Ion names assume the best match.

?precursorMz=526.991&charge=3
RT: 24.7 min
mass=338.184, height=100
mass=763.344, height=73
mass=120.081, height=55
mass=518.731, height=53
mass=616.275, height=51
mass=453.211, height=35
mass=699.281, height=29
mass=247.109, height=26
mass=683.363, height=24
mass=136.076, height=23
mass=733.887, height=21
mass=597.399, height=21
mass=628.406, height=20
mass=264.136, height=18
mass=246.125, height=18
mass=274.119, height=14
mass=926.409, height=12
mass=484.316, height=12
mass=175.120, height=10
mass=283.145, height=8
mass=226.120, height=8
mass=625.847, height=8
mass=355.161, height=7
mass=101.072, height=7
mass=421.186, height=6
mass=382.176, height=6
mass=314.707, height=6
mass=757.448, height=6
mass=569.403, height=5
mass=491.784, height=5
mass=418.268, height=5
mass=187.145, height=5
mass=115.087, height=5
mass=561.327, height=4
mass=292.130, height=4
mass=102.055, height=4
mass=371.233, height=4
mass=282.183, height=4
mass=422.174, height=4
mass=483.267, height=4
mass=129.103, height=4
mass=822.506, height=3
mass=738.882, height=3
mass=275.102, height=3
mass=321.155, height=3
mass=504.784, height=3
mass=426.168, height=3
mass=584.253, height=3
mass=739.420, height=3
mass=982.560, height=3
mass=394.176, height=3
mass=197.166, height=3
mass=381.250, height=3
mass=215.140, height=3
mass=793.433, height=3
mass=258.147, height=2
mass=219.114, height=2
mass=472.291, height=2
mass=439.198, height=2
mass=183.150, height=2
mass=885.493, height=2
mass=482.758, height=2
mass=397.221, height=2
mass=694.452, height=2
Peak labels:
m/z 418.268: y4
m/z 628.406: y6 +PI
m/z 314.707: y6++
m/z 757.448: y7 +E
m/z 982.560: y9 +PQ
m/z 491.784: y9++
m/z 258.147: b2 +KE
m/z 371.233: b3 +I
m/z 484.316: b4 +I
m/z 597.399: b5 +I
m/z 694.452: b6 +P
m/z 822.506: b7 +Q
m/z 129.103: y1-H2O
m/z 483.267: y9-NH3++
m/z 569.403: a5
m/z 101.072: imm. Q
m/z 102.055: imm. E
Top hit: KEIIIPQEPIAVTK [0.90]
Molecular formula: C73H127N17O21
Theoretical neutral mass: 1577.9392 Da
Explained intensity: 14%
Bond coverage: 8 of 13
Protein match: Polyferredoxin, associated with F420-non-reducing hydrogenase (vhuB, Q6LWL7)
Position in protein: 105-118
Order not shown by the fragments: K1-E2, P9-I10, A11-K14
Probable co-eluting peptide: QYFYDYR (2+), giving y1 175.120, b2 292.130, y2 338.184, b3 439.198, y3 453.211, y4 616.275, y5 763.344, y6 926.409

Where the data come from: The study's record names Nitratidesulfovibrio vulgaris str. Hildenborough and Methanococcus maripaludis S2. Recorded for this sample: material: whole cells; medium: CCMA medium, anaerobic, 37 °C; time: stationary phase. The protease here was trypsin. Acquisition details: instrument Orbitrap Exploris 480, fragmentation HCD.